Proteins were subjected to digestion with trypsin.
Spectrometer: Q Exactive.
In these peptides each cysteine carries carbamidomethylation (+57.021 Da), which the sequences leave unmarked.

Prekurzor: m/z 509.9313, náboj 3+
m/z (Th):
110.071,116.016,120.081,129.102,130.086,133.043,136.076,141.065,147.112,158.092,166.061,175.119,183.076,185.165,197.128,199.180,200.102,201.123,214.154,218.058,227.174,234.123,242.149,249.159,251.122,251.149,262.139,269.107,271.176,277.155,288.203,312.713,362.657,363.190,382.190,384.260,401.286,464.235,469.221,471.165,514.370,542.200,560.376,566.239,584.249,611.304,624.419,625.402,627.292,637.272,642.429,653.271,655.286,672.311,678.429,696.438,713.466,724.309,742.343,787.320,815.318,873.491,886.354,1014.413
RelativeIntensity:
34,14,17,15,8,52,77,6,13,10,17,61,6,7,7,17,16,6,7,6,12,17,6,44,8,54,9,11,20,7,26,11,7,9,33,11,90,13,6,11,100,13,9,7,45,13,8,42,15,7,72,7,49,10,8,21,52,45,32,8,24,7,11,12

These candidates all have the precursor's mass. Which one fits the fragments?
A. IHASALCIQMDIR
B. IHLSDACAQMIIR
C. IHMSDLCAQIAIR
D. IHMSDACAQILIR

Candidate D.

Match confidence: 0.99
Labelled peaks: y4 = 514.370, y3 = 401.286, y5 = 642.429, y1 = 175.119, b2 = 251.149, y6 = 713.466, imm(C(cam)) = 133.043, b6 = 655.286, b5 = 584.249, y5-17 = 625.402, imm(H) = 110.071, b3 = 382.190, y2 = 288.203, b7 = 815.318, y6-17 = 696.438, y2-17 = 271.176, internal-IL-28 = 199.180, internal-AQ = 200.102, a6 = 627.292, b9 = 1014.413, internal-IL = 227.174, b8 = 886.354, internal-HM = 269.107, y3-17 = 384.260, internal-HMSD = 471.165, y1-17 = 158.092, a7 = 787.320, b6-18 = 637.272, internal-QI-28 = 214.154, b5-18 = 566.239, y7 = 873.491, internal-QI = 242.149, b4 = 469.221